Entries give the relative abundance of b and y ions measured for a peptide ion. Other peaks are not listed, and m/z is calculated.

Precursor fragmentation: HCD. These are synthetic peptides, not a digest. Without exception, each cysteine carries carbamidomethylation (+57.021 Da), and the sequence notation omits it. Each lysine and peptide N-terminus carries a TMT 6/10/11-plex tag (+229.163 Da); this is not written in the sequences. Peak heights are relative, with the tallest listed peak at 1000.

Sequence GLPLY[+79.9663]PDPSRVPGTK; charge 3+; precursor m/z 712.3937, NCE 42
  287.192	270 b1
  316.202	30 y4^2+
  376.276	70 y1
  400.276	430 b2
  443.787	20 y6^2+
  477.323	20 y2
  487.303	20 y7^2+
  497.328	30 b3
  534.345	50 y3
  535.830	1000 y8^2+
  610.413	130 b4
  631.398	340 y4
  641.869	30 y10^2+
  730.466	60 y5
  853.442	60 b5
  868.453	20 y13^2+
  1065.522	80 b7
  1070.652	30 y8

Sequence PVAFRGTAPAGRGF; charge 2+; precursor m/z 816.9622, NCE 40
  166.086	170 y1
  223.108	230 y2
  327.223	80 b1
  379.209	150 y3
  426.291	1000 b2
  436.230	210 y4
  497.328	800 b3
  563.832	90 b9^2+
  599.351	100 b10^2+
  604.320	390 y6
  627.861	110 b11^2+
  644.397	370 b4
  675.357	240 y7
  705.912	470 b12^2+
  734.423	200 b13^2+
  776.405	190 y8
  800.498	170 b5
  833.426	670 y9
  1254.716	120 b11

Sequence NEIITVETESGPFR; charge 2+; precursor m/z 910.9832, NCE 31
  175.119	360 y1
  344.213	360 b1
  419.240	70 y3
  473.256	1000 b2
  476.262	120 y4
  563.294	600 y5
  586.340	890 b3
  692.336	60 y6
  699.424	590 b4
  793.384	340 y7
  800.472	270 b5
  899.540	230 b6
  922.427	240 y8
  1021.495	170 y9
  1028.583	250 b7
  1122.543	450 y10
  1129.630	50 b8
  1235.627	360 y11
  1258.673	120 b9
  1345.705	40 b10
  1348.711	200 y12
  1402.726	40 b11
  1477.753	110 y13

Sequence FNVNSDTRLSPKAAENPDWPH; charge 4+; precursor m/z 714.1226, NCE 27
  156.077	175 y1
  253.130	450 y2
  439.209	75 y3
  650.013	275 y15^3+
  697.053	75 b15^3+
  735.067	150 b16^3+
  805.760	1000 b18^3+
  867.787	350 b19^3+
  906.452	250 b6

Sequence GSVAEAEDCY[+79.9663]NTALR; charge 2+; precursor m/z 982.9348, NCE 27
  175.119	470 y1
  287.192	130 b1
  288.203	140 y2
  359.240	100 y3
  374.224	200 b2
  460.288	100 y4
  473.292	500 b3
  544.329	340 b4
  673.372	580 b5
  744.409	290 b6
  873.452	390 b7
  977.391	890 y7
  988.478	1000 b8
  1092.418	290 y8
  1221.461	90 y9
  1292.498	490 y10
  1421.540	170 y11
  1492.577	300 y12
  1790.751	140 b14

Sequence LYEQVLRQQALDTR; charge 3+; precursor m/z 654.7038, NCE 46
  175.119	280 y1
  276.167	1000 y2
  343.254	170 b1
  391.194	10 y3
  506.318	110 b2
  566.340	20 b7^2+
  575.315	20 y5
  635.360	130 b3
  694.398	20 b9^2+
  703.373	10 y6
  763.419	120 b4
  831.432	10 y7
  862.487	40 b5
  975.571	10 b6

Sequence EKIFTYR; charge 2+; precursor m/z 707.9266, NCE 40
  175.119	1000 y1
  338.182	190 y2
  359.213	280 b1
  439.230	120 y3
  488.815	360 b4^2+
  528.824	180 y6^2+
  539.339	300 b5^2+
  586.298	160 y4
  620.871	150 b6^2+
  716.471	300 b2
  829.555	170 b3
  976.623	180 b4
  1056.640	230 y6
  1077.671	110 b5

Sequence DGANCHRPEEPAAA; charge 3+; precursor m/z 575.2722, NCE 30
  161.092	284 y2
  329.182	102 y4
  345.197	114 b1
  442.698	11 b6^2+
  473.256	11 b3
  520.748	125 b7^2+
  587.299	23 b4
  633.796	80 b9^2+
  684.320	80 y7
  690.310	34 y13^2+
  698.317	773 b10^2+
  746.844	45 b11^2+
  747.329	34 b5
  782.362	1000 b12^2+
  817.881	136 b13^2+
  840.421	11 y8

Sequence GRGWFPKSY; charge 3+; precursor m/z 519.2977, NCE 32
  182.081	80 y1
  222.150	80 b2^2+
  250.661	40 b3^2+
  269.113	90 y2
  343.700	50 b4^2+
  362.216	170 y4^2+
  417.235	140 b5^2+
  435.750	50 y5^2+
  500.314	30 b3
  626.371	160 y3
  644.390	40 b7^2+
  686.394	60 b4
  687.906	30 b8^2+
  723.424	1000 y4
  833.462	110 b5
  870.492	80 y5
  1113.593	50 y7